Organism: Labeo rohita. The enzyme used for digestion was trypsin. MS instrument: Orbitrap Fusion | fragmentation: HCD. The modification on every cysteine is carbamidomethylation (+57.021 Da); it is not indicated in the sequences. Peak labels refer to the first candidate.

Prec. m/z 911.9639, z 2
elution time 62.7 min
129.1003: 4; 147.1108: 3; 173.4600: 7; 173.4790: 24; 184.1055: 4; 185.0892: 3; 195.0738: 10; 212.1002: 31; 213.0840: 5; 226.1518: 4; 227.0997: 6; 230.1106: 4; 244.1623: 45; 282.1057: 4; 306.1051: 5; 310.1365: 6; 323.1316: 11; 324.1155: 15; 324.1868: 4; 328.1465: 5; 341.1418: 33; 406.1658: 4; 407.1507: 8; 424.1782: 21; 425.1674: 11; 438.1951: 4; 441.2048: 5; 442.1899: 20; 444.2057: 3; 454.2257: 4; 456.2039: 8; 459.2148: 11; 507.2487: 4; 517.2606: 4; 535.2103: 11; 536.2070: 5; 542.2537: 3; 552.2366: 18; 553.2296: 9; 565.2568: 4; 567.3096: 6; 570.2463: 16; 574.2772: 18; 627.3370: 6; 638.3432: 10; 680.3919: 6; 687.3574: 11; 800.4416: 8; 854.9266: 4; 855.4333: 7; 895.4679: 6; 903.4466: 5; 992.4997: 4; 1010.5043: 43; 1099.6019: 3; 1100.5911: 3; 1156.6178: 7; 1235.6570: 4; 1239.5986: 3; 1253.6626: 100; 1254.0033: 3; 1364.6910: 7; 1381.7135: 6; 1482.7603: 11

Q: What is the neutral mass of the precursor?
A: 1821.913 Da, found by subtracting 1.00728 from the m/z and multiplying the difference by 2.

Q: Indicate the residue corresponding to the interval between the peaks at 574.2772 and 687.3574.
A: Taking the difference yields 113.0802, in agreement with leucine or isoleucine (L/I), residue mass 113.0841.

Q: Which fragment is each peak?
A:
ion	m/z
y1 +K	147.11
y2 +P	244.16
y5 +GTD	517.26
y6 +G	574.28
y7 +L	687.36
y8 +L	800.44
y11 +GEL	1099.60
y12 +G	1156.62
y13 +P	1253.66
y13²⁺	627.34
y14 +Q	1381.71
y15 +T	1482.76
y17²⁺ +PE	854.93
b2 +NP	212.10
b3 +E	341.14
b4 +T	442.19
b5 +Q	570.25
y1-H2O	129.10
y2-H2O	226.15
y13-H2O	1235.66
y14-NH3	1364.69
b2-NH3	195.07
b3-H2O	323.13
b3-NH3	324.12
b4-H2O	424.18
b4-NH3	425.17
b5-H2O	552.24
a2	184.11
a5	542.25
prec-NH3²⁺	903.45
int(DP-CO)	185.09
int(DP)	213.08
int(PE)	227.10
int(TQ)	230.11
int(PET-H2O)	310.14
int(PET)	328.15
int(PGGEL)	454.23
int(PETQ)	456.20
int(PGGELL)	567.31
y17²⁺+i	855.43

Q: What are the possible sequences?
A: NPETQPGGELLLGGTDPK
Confidence: firm
Could also be: nothing close

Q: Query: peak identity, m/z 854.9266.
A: For m/z 854.9266, the assignment is y17²⁺: the last 17 residues (PETQPGGELLLGGTDPK), charge 2+.

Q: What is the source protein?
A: Cathepsin D (ROHU_026445, A0A498LV43), residues 222 to 239.

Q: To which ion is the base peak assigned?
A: That peak, m/z 1253.6626, is y13: the last 13 residues (PGGELLLGGTDPK), charge 1+.

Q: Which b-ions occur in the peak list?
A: b2, b3, b4 and b5.